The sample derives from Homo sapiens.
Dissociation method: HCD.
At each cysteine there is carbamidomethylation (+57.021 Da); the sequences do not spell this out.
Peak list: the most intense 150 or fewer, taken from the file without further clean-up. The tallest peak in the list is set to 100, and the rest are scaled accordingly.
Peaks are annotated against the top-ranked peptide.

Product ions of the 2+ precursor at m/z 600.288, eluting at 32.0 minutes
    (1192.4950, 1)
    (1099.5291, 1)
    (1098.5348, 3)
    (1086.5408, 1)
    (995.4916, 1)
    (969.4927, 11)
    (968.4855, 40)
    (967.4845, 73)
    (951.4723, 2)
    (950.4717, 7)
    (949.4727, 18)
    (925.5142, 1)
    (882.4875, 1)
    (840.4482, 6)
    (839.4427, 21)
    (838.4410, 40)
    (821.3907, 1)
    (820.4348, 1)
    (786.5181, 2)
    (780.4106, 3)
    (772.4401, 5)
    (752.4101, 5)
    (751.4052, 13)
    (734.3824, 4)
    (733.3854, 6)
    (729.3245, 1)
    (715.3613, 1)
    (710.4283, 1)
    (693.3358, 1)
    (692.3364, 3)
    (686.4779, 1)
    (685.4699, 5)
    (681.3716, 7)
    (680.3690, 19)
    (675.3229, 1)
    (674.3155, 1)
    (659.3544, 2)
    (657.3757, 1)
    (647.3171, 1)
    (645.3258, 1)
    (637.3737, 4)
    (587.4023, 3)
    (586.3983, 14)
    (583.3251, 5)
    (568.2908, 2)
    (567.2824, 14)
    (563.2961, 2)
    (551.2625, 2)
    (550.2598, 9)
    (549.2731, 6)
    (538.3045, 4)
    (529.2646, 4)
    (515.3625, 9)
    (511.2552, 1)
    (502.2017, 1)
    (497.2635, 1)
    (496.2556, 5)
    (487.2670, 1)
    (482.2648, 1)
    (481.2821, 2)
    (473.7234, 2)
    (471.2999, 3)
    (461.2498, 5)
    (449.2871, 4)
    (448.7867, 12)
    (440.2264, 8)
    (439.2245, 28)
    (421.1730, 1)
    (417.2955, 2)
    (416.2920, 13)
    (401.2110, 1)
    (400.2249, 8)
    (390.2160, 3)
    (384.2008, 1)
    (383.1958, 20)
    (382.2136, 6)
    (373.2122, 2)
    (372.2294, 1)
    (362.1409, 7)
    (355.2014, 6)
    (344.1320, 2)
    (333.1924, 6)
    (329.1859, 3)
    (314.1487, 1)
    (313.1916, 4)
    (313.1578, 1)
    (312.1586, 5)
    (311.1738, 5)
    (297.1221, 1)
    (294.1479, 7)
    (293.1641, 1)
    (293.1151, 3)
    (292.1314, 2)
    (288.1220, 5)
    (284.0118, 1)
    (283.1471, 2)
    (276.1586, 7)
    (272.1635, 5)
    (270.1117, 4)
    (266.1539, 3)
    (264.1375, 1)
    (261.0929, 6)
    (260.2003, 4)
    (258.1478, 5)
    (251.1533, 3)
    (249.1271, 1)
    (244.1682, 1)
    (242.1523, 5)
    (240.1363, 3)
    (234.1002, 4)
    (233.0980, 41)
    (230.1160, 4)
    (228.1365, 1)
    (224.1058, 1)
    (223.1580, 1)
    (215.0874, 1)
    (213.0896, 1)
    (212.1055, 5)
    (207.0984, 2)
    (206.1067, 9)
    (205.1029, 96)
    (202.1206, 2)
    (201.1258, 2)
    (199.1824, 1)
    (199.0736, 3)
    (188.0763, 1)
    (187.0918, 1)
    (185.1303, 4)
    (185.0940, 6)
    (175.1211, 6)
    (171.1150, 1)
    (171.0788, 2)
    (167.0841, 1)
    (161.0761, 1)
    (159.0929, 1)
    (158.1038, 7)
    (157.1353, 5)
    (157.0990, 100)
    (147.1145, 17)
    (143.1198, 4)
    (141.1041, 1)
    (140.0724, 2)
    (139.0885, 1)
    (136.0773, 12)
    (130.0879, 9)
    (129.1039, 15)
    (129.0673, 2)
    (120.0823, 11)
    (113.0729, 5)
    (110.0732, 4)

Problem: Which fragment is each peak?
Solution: 205.1029 (a2) | 967.4845 (y8) | 233.0980 (b2) | 968.4855 (y8 13C) | 838.4410 (y7) | 439.2245 (y3) | 839.4427 (y7 13C) | 680.3690 (y5) | 949.4727 (y8-18) | 147.1145 (y1) | 129.1039 (y1-18) | 567.2824 (y4) | 751.4052 (y6) | 136.0773 (imm(Y)) | 969.4927 (y8 13C2) | 130.0879 (y1-17) | 206.1067 (a2 13C) | 550.2598 (y4-17) | 400.2249 (SALQ internal) | 440.2264 (y3 13C) | 276.1586 (y2) | 681.3716 (y5 13C) | 362.1409 (b3) | 950.4717 (y8-18 13C) | 261.0929 (ME internal) | 549.2731 (y4-18) | 840.4482 (y7 13C2) | 157.1353 (AL-28 internal) | 242.1523 (LQ internal) | 288.1220 (ESA internal) | 752.4101 (y6 13C) | 272.1635 (SAL internal) | 258.1478 (y2-18) | 270.1117 (ESA-18 internal) | 313.1916 (ALQ internal) | 234.1002 (b2 13C) | 185.1303 (AL internal) | 1098.5348 (y9) | 293.1151 (YE internal) | 344.1320 (b3-18) | 951.4723 (y8-18 13C2) | 568.2908 (y4 13C) | 551.2625 (y4-17 13C) | 292.1314 (QY internal) | 1099.5291 (y9 13C) | 820.4348 (y7-18) | 502.2017 (b5-18) | 215.0874 (b2-18) | 421.1730 (QYE internal) | 401.2110 (ESAL internal) | 264.1375 (QY-28 internal)

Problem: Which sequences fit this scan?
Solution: TMESALQYEK [very strong, 99%]

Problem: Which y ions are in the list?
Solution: y1, y2, y3, y4, y5, y6, y7, y8 and y9.